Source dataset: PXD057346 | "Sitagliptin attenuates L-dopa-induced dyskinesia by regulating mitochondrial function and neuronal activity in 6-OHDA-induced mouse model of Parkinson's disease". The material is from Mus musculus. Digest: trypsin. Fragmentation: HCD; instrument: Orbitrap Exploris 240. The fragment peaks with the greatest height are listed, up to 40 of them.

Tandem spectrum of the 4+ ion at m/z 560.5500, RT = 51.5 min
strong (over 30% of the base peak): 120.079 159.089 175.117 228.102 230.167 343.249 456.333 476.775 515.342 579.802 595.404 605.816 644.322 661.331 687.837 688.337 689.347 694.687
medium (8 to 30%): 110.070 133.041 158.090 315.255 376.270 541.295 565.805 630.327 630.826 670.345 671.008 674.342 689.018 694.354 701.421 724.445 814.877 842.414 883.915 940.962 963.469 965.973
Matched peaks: immonium F at 120.079 | immonium C(cam) at 133.041 | y1-NH3 at 158.090 | immonium W at 159.089 | y1 at 175.117 | whole tag at 230.167 | a1 at 315.255 | b1 at 343.249 | b2 at 456.333 | y5++ at 476.775 | y2-NH3 at 515.342 | y6++ at 541.295 | b7++ at 579.802 | b3-NH3 at 595.404 | y7++ at 605.816 | b8++ at 644.322 | y8-NH3++ at 661.331 | b9++ at 687.837 | b9++ isotope at 688.337 | y3-NH3 at 701.421 | b4-NH3 at 724.445 | y11-NH3++ at 883.915
Candidate: [+229.1629]-IIREC[+57.0215]QEESFWK[+229.1629]R
Estimated confidence: 0.99
Also possible: none found
Formula: C94[13C]8H161N25[15N]2O27S; Share of listed intensity explained: 62%; Protein's organism: Mus musculus